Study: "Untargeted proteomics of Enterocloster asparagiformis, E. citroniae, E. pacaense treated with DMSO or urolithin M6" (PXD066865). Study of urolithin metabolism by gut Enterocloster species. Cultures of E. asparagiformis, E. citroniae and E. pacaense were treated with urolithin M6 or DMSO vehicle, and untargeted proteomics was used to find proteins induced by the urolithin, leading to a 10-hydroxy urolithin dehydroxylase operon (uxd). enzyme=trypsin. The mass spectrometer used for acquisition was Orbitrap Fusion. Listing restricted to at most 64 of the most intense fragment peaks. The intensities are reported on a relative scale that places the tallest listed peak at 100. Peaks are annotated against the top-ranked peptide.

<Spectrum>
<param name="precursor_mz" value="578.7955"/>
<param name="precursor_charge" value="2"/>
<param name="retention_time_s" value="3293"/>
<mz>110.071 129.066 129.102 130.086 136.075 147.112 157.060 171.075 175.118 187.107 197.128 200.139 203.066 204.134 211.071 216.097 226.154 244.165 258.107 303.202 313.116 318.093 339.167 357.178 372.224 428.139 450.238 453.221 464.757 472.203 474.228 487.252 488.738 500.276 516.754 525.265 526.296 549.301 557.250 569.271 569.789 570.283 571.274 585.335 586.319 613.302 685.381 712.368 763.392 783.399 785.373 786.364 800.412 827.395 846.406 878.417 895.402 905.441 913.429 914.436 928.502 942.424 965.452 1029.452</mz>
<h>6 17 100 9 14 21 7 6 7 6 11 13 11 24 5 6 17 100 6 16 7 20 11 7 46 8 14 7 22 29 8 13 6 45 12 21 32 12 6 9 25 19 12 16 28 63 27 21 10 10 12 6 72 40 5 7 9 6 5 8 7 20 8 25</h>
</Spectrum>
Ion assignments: 129.066 (internal GA), 129.102 (y1-H2O+), 130.086 (y1-NH3+), 147.112 (y1+), 200.139 (internal AK), 211.071 (b2-H2O+), 226.154 (y2-H2O+), 244.165 (y2+), 339.167 (b3-H2O+), 357.178 (b3+), 372.224 (y4+), 464.757 (y9++), 472.203 (b4+), 487.252 (y5+), 500.276 (y10++), 569.789 (precursor-H2O++), 570.283 (precursor-NH3++), 571.274 (b5+), 586.319 (y6+), 685.381 (y7+), 783.399 (y8-NH3+), 785.373 (b7+), 800.412 (y8+), 895.402 (b9-H2O+), 913.429 (b9+), 928.502 (y9+)
ID: [Formyl]-EAKDVVDGAPK
Conf.: fairly high
Molecular formula: C49H81N13O19
Theoretical neutral mass: 1155.5772 Da
Explained intensity: 57%
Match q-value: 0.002
Residues whose order the peaks leave open: G8-A9